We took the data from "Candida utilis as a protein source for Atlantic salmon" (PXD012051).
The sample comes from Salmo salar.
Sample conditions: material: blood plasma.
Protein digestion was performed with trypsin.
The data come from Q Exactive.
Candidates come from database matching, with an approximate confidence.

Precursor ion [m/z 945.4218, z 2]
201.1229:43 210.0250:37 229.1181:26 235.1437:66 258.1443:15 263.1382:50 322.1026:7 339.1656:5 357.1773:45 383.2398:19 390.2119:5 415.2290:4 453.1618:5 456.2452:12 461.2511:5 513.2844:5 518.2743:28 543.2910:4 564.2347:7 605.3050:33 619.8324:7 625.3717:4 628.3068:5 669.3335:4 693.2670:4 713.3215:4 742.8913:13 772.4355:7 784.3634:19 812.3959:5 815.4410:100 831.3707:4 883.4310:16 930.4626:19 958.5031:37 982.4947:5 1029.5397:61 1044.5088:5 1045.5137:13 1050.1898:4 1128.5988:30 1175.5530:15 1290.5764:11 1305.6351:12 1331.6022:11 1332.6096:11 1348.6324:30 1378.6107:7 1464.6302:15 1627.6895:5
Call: VYYSSDMNDPLSGWQK
Confidence: 0.99
Modified residues: none
Formula: C84H120N20O28S
Calculated mass: 1888.8302 Da
Error: -0.6 ppm
Cleavages seen: 10 of 15
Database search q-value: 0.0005
Protein match: Receptor-type tyrosine-protein phosphatase F (LOC106569653, A0ABM3CV27)
Residues: 459-474
Neutral mass: 1888.829 Da
Matched peaks:
y3: 461.2511
y4: 518.2743
y5: 605.3050
y7: 815.4410
y8: 930.4626
y9: 1044.5088
y10: 1175.5530
y11: 1290.5764
y13: 1464.6302
y14: 1627.6895
b2: 263.1382
y2-NH3: 258.1443
a2: 235.1437
int(LS): 201.1229
int(YSSD): 453.1618
int(PLSGWQ): 669.3335